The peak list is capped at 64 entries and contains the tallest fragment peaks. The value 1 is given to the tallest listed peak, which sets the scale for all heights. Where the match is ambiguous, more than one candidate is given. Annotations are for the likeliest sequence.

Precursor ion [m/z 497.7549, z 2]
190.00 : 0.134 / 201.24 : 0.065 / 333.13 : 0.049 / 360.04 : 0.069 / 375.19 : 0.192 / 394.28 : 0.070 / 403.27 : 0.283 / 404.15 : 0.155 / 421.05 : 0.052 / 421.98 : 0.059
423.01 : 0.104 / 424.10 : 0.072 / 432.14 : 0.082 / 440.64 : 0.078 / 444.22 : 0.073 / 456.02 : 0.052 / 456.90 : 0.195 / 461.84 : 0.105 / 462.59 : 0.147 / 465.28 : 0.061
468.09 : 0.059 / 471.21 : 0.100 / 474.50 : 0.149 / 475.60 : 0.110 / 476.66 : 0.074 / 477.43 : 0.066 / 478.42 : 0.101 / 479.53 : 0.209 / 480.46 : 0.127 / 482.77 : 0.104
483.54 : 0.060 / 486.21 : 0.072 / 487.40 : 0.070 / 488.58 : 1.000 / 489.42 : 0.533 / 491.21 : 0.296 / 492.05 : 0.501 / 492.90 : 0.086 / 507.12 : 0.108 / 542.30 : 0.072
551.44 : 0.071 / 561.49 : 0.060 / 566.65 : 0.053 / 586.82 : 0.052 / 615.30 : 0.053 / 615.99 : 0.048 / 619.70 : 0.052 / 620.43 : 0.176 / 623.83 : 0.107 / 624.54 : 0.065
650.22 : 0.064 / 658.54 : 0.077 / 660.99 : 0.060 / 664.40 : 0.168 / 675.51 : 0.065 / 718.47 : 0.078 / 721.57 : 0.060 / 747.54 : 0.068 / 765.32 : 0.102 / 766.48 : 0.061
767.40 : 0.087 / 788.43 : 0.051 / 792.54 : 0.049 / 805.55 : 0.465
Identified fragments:
| m/z | ion |
|---|---|
| 375.19 | y(4) |
| 658.54 | y(7) +GII |
| 805.55 | y(8) +F |
| 403.27 | y(8)^2 |
| 190.00 | b(1) +[Acetyl]-M[Oxidation] |
| 394.28 | b(3) +FG |
| 507.12 | b(4) +I |
| 620.43 | b(5) +I |
| 471.21 | y(5)-NH3 |
| 788.43 | y(8)-NH3 |
Rank 1: [Acetyl]-M[Oxidation]FGIIGGNK
Certainty: 65%
Alternatives: [Acetyl]-M[Oxidation]FGILGGNK 25%

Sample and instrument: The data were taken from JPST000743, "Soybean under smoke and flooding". Gel-free/label-free proteomics of soybean root including hypocotyl; protein extraction, tryptic digestion, nanoLC-MS/MS on an LTQ Orbitrap. The sample: organism: Glycine max. The protease used was trypsin. Spectra were acquired on LTQ Orbitrap. Fragment masses are of low resolution, good to about 0.5 m/z.